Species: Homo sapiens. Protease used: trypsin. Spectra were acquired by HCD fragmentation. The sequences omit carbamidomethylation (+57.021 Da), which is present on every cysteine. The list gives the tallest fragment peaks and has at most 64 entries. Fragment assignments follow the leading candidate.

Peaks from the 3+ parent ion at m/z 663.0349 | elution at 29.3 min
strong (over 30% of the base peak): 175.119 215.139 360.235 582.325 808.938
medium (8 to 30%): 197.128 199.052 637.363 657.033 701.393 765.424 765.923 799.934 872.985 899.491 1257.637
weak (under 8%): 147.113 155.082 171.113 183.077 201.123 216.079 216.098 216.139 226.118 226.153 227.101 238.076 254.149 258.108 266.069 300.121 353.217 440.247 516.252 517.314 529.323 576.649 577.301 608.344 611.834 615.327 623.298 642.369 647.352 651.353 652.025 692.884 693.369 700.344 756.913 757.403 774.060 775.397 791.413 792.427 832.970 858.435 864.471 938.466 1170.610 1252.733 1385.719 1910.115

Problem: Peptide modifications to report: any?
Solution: No reportable modification.

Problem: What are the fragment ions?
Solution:
y1: 175.119
y3: 360.235
y9^2: 529.323
y11^2: 637.363
y12^2: 701.393
y13^2: 765.424
y14^2: 808.938
y15^2: 872.985
y15^3: 582.325
y12-17^2: 692.884
y14-18^2: 799.934
y15-17^2: 864.471
b3-18: 353.217
b4-18: 440.247
a2: 215.139
parent-18^3: 657.033
int VT: 201.123
int SQ: 216.098
y13^2 isotope: 765.923

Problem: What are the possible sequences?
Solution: EIKSQQSEVTRILDGKR
Posterior probability: 0.99